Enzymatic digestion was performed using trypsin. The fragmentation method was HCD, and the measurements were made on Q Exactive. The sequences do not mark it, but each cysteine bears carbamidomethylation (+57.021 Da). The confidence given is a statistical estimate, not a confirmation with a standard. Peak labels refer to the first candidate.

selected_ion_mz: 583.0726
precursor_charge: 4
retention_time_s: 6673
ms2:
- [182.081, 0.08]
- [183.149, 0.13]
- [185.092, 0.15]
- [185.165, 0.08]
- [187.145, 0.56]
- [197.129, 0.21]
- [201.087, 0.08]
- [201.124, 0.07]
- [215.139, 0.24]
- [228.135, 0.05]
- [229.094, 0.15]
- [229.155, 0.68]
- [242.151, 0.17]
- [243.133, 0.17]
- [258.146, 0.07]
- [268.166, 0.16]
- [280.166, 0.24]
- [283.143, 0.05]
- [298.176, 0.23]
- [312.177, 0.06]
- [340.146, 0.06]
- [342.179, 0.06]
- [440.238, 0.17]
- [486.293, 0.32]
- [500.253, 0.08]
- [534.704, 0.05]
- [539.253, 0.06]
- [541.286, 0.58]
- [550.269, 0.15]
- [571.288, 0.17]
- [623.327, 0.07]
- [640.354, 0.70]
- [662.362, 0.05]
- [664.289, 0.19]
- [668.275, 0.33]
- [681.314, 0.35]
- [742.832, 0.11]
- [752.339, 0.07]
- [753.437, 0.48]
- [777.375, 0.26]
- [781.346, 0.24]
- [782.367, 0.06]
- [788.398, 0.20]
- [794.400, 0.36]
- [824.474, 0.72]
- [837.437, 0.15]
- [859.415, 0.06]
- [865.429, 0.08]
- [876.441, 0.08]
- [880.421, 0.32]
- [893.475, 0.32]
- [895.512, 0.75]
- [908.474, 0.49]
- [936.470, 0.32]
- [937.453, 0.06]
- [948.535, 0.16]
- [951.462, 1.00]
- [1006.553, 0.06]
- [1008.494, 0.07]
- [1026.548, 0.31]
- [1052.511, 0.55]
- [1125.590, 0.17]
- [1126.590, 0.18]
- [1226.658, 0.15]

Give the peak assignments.
312.177 y2 | 440.238 y3 | 541.286 y4 | 640.354 y5 | 753.437 y6 | 824.474 y7 | 895.512 y8 | 1026.548 y9 | 1226.658 y11 | 662.362 y12^2 | 229.094 b2 | 342.179 b3 | 550.269 b5 | 681.314 b6 | 794.400 b7 | 893.475 b8 | 1006.553 b9 | 623.327 y5-NH3 | 664.289 b6-NH3 | 777.375 b7-NH3 | 876.441 b8-NH3 | 185.092 internal PS | 201.124 internal SL | 228.135 internal NI | 280.166 internal LPS-H2O | 298.176 internal LPS | 340.146 internal AHM | 500.253 internal PSLMA | 571.288 internal PSLMAA

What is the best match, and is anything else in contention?
1. NNIAHMLVLPSLMAAIVTQHR: 99%

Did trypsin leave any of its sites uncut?
No missed cleavages.

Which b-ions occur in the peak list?
b2, b3, b5, b6, b7, b8 and b9.